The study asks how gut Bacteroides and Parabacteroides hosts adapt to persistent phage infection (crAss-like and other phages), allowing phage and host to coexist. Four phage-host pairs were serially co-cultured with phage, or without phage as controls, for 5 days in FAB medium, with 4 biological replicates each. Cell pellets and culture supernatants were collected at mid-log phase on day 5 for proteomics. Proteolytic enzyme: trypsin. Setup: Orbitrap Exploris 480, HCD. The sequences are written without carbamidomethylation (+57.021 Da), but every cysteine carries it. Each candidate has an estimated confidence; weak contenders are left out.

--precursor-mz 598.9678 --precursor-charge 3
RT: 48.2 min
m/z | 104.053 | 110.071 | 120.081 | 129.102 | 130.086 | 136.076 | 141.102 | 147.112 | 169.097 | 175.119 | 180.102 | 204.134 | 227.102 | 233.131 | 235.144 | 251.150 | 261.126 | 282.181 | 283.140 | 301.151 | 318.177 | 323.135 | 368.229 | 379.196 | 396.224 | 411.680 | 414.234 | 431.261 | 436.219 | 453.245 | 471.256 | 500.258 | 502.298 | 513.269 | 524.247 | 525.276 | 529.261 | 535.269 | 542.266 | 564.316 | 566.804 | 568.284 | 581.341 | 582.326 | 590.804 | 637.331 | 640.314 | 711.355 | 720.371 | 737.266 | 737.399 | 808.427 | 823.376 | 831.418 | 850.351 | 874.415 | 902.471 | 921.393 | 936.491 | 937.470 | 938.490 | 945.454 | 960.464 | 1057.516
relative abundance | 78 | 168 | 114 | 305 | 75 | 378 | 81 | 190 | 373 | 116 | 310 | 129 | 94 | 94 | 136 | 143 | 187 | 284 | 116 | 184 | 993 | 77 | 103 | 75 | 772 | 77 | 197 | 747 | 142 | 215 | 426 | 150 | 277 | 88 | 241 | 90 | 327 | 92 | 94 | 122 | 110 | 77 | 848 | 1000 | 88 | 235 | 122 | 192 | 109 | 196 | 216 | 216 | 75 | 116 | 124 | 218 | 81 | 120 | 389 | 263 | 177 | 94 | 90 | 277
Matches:
1. HLSGEITPEENAQLEK | 90%
Chemical formula: C76H123N21O29
Mass error: +1.1 ppm
Intensity explained: 16%
Bond coverage: 7 of 15
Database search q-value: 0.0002
Precursor neutral mass: 1793.882 Da
Residues whose order the peaks leave open: H1-L2, S3-E5, E10-E15
Fragment ions:
110.071,immonium H
129.102,y1-H2O+
130.086,y1-NH3+
147.112,y1+
251.150,b2+
524.247,b5+
529.261,y9++
637.331,b6+
720.371,b7-H2O+
831.418,y7+
960.464,y8+
1057.516,y9+